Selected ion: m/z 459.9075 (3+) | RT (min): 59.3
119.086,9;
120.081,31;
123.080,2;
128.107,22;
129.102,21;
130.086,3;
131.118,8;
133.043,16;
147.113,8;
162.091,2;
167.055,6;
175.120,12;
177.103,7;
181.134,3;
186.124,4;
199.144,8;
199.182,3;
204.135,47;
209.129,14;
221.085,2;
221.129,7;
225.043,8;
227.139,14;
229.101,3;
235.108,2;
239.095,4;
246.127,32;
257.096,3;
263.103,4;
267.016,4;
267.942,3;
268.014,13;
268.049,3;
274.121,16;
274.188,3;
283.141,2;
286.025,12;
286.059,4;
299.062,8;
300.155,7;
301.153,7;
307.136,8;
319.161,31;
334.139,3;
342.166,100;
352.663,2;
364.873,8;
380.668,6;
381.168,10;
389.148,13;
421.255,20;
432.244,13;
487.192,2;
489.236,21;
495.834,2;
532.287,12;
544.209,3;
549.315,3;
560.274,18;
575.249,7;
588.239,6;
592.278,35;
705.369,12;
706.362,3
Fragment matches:
mz,ion
147.113,y1 +K
204.135,y2 +G
319.161,y3 +D
432.244,y4 +L
592.278,y5 +C[+57.0215]
227.139,b2 +[+42.0106]-LA
342.166,b3 +D
489.236,b4 +F
560.274,b5 +A
129.102,y1-H2O
130.086,y1-NH3
186.124,y2-H2O
301.153,y3-H2O
575.249,y5-NH3
209.129,b2-H2O
128.107,a1
199.144,a2
235.108,int DF-CO
246.127,int LC[+57.0215]-CO
263.103,int DF
274.121,int LC[+57.0215]
334.139,int ADF
389.148,int C[+57.0215]LD
120.081,imm. F
133.043,imm. C(cam)
Ranked matches:
#1 [+42.0106]-LADFALLC[+57.0215]LDGK (0.99)
Chemical formula: C62H100N14O19S
Monoisotopic mass: 1376.7010 Da
Error: -0.2 ppm
Explained intensity: 67%
Bonds covered: 9 of 11
Source protein: Lactotransferrin (LTF, P02788)
Location: 587-598
Protein's organism: Homo sapiens
Neutral mass: 1376.701 Da
Stretches of unproven order: L1-A2

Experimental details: Material from Homo sapiens was analysed. Conditions of this sample: material: ejaculated spermatozoa. Proteins were digested with trypsin. Fragmentation mode: HCD.